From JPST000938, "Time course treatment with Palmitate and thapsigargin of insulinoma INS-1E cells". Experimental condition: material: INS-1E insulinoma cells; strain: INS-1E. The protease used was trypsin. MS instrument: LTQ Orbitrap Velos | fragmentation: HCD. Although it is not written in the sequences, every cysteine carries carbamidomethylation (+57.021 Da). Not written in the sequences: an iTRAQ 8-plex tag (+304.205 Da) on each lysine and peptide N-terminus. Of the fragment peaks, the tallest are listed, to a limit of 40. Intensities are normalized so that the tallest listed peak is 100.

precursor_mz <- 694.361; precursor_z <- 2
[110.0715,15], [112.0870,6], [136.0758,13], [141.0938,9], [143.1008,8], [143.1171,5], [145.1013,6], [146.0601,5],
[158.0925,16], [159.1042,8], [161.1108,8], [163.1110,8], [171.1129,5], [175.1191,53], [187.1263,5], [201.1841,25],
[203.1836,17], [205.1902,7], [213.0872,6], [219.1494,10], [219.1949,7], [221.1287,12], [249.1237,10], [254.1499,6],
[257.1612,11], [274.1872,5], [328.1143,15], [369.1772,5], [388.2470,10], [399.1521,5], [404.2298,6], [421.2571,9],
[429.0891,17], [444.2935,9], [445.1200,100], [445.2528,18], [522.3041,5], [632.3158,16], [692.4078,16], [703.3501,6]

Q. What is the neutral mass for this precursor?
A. 1386.707 Da, calculated as (m/z − 1.00728) × 2.

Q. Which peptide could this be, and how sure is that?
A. M(ox)EDAVTFVR
Estimated confidence: 0.99

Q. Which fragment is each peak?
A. 175.12 -> y(1), 692.41 -> y(6), 632.32 -> b(3)-CH4SO, 158.09 -> y(1)-NH3, 257.16 -> y(2)-NH3, 421.26 -> y(3), 112.09 -> immonium R-NH3, 703.35 -> b(4)-CH4SO, 274.19 -> y(2), 522.30 -> y(4)

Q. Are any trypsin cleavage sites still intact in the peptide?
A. No site was missed.

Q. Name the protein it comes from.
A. FAST kinase domain-containing protein 2, mitochondrial (Fastkd2, Q5M7V7, Rattus norvegicus), residues 655 to 663.

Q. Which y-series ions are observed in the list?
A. y1, y2, y3, y4 and y6.

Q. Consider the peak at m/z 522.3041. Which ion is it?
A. m/z 522.3041 is identified as y(4), representing the last 4 residues (TFVR), charge 1+.